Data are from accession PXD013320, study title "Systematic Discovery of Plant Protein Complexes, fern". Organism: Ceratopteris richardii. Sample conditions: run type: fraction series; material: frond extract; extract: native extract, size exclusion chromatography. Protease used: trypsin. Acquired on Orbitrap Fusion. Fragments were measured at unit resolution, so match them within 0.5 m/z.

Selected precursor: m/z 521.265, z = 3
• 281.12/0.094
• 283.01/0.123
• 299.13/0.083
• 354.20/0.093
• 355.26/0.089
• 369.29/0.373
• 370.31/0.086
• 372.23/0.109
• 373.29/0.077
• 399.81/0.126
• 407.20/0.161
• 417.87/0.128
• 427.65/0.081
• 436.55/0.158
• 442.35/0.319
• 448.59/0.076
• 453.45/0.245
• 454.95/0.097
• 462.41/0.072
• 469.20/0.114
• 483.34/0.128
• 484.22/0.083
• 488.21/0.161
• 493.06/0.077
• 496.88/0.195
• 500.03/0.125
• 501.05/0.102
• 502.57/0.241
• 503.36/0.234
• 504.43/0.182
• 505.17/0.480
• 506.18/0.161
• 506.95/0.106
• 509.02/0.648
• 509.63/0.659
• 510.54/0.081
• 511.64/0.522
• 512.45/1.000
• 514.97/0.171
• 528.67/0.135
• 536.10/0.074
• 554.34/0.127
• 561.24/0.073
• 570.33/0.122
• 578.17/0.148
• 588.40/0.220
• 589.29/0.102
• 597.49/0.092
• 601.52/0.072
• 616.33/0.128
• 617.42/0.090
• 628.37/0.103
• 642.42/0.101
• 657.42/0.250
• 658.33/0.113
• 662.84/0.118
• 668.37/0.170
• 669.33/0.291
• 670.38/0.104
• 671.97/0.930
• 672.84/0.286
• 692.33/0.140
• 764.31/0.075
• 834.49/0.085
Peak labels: y3 +PPR 369.29, y4 +N 483.34, y6 +SS 657.42, b5 536.10, b7 +GV 692.33, b9 +AA 834.49, b9 2+ 417.87, b10 2+ +A 453.45, b11 2+ +S 496.88, b13 2+ +SN 597.49, y5 or y12 2+ 570.33, y3 M+1 370.31, y6 M+1 658.33
Peptide call: MGAYLGVAAASSNPPR [secure]
Modifications: none
Formula: C67H108N20O21S
Share of listed intensity explained: 17%
Cleavages seen: 7 of 15
Protein match: Cytosol aminopeptidase domain-containing protein (KP509_25G052500, A0A8T2RS95)
Species: Ceratopteris richardii
Observed mass: 1560.773 Da
Stretches of unproven order: M1-L5, G6-V7, P14-R16